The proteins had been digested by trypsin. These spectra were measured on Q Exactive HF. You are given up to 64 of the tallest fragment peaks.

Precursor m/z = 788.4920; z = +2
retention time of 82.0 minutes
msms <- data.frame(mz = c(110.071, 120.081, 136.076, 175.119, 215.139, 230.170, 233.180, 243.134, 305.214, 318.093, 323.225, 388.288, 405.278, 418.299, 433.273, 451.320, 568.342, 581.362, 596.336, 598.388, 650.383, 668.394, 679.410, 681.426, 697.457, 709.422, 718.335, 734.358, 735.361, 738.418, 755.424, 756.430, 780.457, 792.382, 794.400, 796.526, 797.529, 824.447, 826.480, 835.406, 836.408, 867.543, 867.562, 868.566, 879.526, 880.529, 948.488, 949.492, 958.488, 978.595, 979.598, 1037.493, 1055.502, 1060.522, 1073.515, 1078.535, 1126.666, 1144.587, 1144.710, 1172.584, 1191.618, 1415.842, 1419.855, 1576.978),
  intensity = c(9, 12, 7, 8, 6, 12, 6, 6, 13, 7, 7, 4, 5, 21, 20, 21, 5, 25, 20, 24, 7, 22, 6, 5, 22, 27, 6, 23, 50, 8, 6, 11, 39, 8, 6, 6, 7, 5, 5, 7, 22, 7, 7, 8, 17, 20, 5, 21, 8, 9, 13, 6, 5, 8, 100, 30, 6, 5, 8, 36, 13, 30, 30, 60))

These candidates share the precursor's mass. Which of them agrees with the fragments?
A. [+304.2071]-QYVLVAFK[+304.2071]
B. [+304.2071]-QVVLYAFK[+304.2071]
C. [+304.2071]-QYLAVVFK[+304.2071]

C = [+304.2071]-QYLAVVFK[+304.2071].

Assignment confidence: secure
Peak labels:
mz,ion
120.081,Imm-F
136.076,Imm-Y
305.214,intact tag
405.278,a1
433.273,b1
451.320,y1
568.342,a2
581.362,y2-17
596.336,b2
598.388,y2
681.426,a3
697.457,y3
709.422,b3
780.457,b4
796.526,y4
867.562,y5
879.526,b5
978.595,b6